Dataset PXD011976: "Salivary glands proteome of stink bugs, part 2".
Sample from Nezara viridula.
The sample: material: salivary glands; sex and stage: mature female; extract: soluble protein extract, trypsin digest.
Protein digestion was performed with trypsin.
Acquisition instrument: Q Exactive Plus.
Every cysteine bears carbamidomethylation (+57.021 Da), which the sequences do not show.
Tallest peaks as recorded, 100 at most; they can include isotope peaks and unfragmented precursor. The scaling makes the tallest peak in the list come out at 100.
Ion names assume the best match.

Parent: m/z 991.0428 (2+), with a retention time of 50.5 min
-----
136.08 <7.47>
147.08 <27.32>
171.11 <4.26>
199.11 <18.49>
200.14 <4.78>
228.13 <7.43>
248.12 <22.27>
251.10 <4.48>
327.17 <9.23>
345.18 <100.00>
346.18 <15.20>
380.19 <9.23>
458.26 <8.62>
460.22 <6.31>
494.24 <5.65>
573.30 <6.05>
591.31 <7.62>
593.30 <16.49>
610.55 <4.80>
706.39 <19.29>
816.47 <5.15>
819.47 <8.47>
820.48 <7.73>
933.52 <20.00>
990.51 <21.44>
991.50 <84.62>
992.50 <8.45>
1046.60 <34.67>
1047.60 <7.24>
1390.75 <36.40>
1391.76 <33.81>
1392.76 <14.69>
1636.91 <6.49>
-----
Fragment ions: y(1) (147.08); y(2) (248.12); y(3) (345.18); y(4) (458.26); b(2) (228.13); b(5) (591.31); b(15) (1636.91); y(3)-H2O (327.17); b(4)-H2O (460.22); a(2) (200.14); PT-CO internal (171.11); PT internal (199.11); SY internal (251.10); PPGQ internal (380.19); PPGQN internal (494.24); PPGQNV internal (593.30); Y immonium (136.08); y(3) iso1 (346.18)
Sequence: QVSYLPPGQNVLLNLPTQ
Estimated probability: 90%
Modified residues: none
Matched intensity: 47%
Cleavages seen: 6 of 17
Protein: Prohibitin (NEZAVI_LOCUS5665, A0A9P0H4R4)
Protein positions: 256-273
Species: Nezara viridula
Residues the ladder does not order: Q1-V2, S3-L5, P6-N14